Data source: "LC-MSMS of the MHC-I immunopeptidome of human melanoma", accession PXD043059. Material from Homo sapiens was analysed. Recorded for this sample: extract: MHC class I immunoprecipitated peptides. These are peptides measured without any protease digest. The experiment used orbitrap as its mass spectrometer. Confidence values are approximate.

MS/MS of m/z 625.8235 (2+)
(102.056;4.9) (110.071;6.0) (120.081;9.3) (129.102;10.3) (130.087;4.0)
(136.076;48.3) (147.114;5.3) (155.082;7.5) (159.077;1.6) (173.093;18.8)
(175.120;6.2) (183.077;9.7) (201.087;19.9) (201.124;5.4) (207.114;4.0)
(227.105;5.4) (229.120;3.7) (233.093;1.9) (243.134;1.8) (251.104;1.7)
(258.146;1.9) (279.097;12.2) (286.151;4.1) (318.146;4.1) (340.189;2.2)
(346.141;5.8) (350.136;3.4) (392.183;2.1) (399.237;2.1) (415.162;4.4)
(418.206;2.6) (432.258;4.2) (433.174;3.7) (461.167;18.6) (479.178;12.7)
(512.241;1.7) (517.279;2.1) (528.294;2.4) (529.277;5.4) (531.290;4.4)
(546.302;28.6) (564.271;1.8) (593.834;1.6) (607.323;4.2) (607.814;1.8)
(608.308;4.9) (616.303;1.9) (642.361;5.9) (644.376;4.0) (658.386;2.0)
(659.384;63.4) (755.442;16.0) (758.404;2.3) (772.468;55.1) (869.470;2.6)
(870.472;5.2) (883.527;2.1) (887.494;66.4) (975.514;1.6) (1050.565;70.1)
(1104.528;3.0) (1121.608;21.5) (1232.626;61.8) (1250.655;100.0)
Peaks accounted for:
y1+ +K	147.114
y3+ +RE	432.258
y4+ +N	546.302
y5+ +I	659.384
y6+ +I	772.468
y7+ +D	887.494
y8+ +Y	1050.565
y9+ +A	1121.608
b2+ +EA	201.087
b4+ +YD	479.178
b9+	1104.528
y1-H2O+	129.102
y1-NH3+	130.087
y2-H2O+	258.146
y4-H2O+	528.294
y4-NH3+	529.277
y5-NH3+	642.361
y6-NH3+	755.442
y7-NH3+	870.472
y8-NH3++	517.279
b2-H2O+	183.077
b3-H2O+	346.141
b4-H2O+	461.167
a1+	102.056
a2+	173.093
int DI-CO	201.124
int DI	229.120
int YD-CO	251.104
int YD	279.097
int RE	286.151
int AYD	350.136
int YDI	392.183
imm. Y	136.076
Possible peptides:
1. EAYDIINREK (confidence 99%)
PTMs: none
Precursor mass error: +1.7 ppm
Matched intensity: 67%
Bonds covered: 8 of 9
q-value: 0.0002
Protein: Protein farnesyltransferase subunit beta (FNTB, P49356)
Position in protein: 167-176
Taxon: Homo sapiens
Measured neutral mass: 1249.632 Da
Residues the ladder does not order: R8-E9